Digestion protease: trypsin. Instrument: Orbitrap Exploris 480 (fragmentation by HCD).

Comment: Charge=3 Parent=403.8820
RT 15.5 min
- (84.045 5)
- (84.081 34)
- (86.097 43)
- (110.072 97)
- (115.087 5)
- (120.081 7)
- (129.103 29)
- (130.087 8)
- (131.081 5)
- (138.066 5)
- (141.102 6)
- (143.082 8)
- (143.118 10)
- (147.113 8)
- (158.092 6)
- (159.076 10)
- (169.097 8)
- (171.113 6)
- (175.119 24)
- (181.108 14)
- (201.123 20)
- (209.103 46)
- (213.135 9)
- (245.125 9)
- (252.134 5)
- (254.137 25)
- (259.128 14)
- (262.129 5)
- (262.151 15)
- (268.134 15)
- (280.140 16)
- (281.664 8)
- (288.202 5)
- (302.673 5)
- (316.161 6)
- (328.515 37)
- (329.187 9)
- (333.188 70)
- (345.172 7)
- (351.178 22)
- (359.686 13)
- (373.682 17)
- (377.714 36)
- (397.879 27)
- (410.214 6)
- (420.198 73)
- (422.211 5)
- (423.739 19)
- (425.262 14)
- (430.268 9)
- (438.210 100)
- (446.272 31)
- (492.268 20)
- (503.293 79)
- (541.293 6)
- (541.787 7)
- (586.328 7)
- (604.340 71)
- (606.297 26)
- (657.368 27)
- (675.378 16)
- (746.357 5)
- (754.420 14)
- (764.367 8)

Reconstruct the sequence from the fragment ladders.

The precursor, m/z 403.8820 with charge state 3+, has neutral mass 1208.624 Da.

y series, read from the C-terminus, beginning at water plus a proton (19.018):
y1 175.119: +156.101 = R
y2 262.151: +87.032 = S
y3 333.188: +71.037 = A
y4 446.272: +113.084 = L/I
y5 503.293: +57.021 = G
y6 604.340: +101.047 = T
y7 675.378: +71.038 = A
The last y ion falls 534.25 short of MH+, which corresponds to a gap, not read here

Here is the b series, read from the N-terminus and starting from a proton (1.007):
b2 209.103: +208.096 = possibly A + H (order not shown)
b3 280.140: +71.037 = A
b4 351.178: +71.038 = A
b5 438.210: +87.032 = S
b7 606.297: +168.087 = possibly A + P (order not shown)
b9 764.367: +158.070 = possibly A + S, or G + T (order not shown)

Across the two ladders, b 438.210 to the complement of y 675.378: 97.05 = P

Partial sequence: [208.096]AASPATGLASR. Each L may be isoleucine.

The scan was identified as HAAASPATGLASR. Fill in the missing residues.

Gap 208.096 -> HA (208.096)
The whole peptide comes to 1208.626 Da, against 1208.624 measured.

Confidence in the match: 99%
What each peak is:
438.210  b5
110.072  Imm-H
503.293  y5
420.198  b5-18
604.340  y6
333.188  y3
209.103  b2
86.097  Imm-L/I
377.714  y8-18^2+
446.272  y4
657.368  y7-18
397.879  parent-18^3+
606.297  b7
175.119  y1
351.178  b4
492.268  y11-18^2+
373.682  b9-18^2+
675.378  y7
280.140  b3
268.134  b6^2+
262.151  y2
754.420  y8-18
181.108  a2
259.128  b6-18^2+
159.076  internal AS
143.118  internal GL-28
329.187  y7-18^2+
245.125  y2-17
764.367  b9
169.097  internal PA
143.082  internal AA
345.172  b8-18^2+
586.328  y6-18
171.113  internal GL
316.161  y3-17
141.102  internal PA-28
158.092  y1-17
410.214  a5
115.087  internal AA-28
302.673  y6^2+
131.081  internal AS-28
262.129  b3-18
746.357  b9-18